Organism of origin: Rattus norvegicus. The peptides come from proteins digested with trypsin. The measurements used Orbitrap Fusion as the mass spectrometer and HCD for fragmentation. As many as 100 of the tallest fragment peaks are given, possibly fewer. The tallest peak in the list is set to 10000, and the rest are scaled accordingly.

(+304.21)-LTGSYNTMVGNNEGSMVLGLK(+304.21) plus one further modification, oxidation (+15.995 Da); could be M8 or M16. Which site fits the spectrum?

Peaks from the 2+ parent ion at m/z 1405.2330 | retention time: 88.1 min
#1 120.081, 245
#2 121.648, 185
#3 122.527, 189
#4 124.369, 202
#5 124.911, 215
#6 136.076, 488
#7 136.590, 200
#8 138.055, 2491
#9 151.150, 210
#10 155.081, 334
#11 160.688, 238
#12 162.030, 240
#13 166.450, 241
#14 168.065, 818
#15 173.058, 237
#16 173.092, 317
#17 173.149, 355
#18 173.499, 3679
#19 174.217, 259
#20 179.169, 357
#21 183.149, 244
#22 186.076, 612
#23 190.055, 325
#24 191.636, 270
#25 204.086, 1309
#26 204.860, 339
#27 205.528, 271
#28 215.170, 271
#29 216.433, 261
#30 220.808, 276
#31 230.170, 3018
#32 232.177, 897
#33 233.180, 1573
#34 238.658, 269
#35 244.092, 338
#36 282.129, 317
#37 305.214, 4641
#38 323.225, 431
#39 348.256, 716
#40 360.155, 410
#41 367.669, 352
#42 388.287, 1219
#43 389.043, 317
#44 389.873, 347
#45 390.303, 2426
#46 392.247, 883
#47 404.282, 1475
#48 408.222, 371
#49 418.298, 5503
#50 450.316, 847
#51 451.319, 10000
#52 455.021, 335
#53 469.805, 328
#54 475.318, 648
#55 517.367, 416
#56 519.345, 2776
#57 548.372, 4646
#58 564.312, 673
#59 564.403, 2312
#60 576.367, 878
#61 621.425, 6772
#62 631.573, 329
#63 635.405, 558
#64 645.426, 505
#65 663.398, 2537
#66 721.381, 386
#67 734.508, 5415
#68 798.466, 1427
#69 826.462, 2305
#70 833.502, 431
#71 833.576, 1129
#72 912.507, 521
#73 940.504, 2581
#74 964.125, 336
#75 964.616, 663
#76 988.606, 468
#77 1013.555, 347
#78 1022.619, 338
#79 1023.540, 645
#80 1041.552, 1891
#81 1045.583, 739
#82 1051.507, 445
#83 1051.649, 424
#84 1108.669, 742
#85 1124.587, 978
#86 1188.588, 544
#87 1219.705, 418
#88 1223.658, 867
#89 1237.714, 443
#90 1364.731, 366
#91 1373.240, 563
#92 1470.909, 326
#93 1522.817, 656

The modification resides on M8; written in full, (+304.21)-LTGSYNTM(+15.99)VGNNEGSMVLGLK(+304.21). The evidence from y6 at 964.616, y8 at 1108.669 and y12 at 1522.817 fits M8 and not M16.

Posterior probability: 99%
Assigned peaks:
mz,ion
451.319,y1
564.403,y2
621.425,y3
734.508,y4
833.576,y5
964.616,y6
1051.649,y7
1108.669,y8
1237.714,y9
1522.817,y12
418.298,b1
519.345,b2
576.367,b3
663.398,b4
826.462,b5
940.504,b6
1041.552,b7
1188.588,b8
1219.705,y9-H2O
1023.540,b7-H2O
1124.587,b8-CH4SO
1223.658,b9-CH4SO
390.303,a1
548.372,a3
635.405,a4
798.466,a5
912.507,a6
1013.555,a7
1373.240,precursor-CH4SO^2
244.092,internal NE
136.076,imm. Y
305.214,intact tag